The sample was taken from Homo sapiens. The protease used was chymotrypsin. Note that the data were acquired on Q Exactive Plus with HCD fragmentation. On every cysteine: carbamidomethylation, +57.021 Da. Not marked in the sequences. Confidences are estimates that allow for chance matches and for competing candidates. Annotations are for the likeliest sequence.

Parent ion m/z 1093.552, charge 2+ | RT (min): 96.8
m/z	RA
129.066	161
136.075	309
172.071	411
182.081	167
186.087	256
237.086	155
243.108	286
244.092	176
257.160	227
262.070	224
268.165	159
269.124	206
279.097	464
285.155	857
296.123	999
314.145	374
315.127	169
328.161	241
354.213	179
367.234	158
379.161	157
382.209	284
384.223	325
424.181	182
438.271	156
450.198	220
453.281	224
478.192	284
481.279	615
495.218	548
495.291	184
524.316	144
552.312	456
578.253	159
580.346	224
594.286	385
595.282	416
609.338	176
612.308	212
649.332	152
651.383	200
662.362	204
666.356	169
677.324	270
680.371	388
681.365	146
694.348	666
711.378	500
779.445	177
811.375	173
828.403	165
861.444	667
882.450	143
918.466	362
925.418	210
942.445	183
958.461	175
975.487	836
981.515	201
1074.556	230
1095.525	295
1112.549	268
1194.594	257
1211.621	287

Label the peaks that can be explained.
182.081 (y1+ +Y), 296.123 (y2+ +N), 424.181 (y4+ +GA), 495.218 (y5+ +A), 594.286 (y6+ +V), 861.444 (y9+ +PGL), 918.466 (y10+ +G), 975.487 (y11+ +G), 1074.556 (y12+ +V), 172.071 (b2+ +GN), 285.155 (b3+ +I), 384.223 (b4+ +V), 612.308 (b6+ +NN), 711.378 (b7+ +V), 942.445 (b9+ +CA), 1112.549 (b11+ +GL), 1211.621 (b12+ +V), 279.097 (y2-NH3+), 478.192 (y5-NH3+), 958.461 (y11-NH3+), 595.282 (b6-NH3+), 694.348 (b7-NH3+), 925.418 (b9-NH3+), 1095.525 (b11-NH3+), 1194.594 (b12-NH3+), 257.160 (a3+), 129.066 (internal AG), 186.087 (internal AN), 243.108 (internal GAN), 268.165 (internal PGL), 269.124 (internal GGPG), 314.145 (internal AGAN), 328.161 (internal VNN), 367.234 (internal PGLV), 438.271 (internal PGLVA), 495.291 (internal PGLVAG), 136.075 (immonium Y)

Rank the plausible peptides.
GNIVNNVCAGLVGGPGLVAGANY
Confidence: almost certain, 99%

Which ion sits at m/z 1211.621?
m/z 1211.621 is assigned as b12+, that is, the first 12 residues (GNIVNNVCAGLV), charge 1+.

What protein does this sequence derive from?
Isocitrate dehydrogenase [NAD] subunit gamma, mitochondrial (IDH3G, P51553), residues 277 to 299.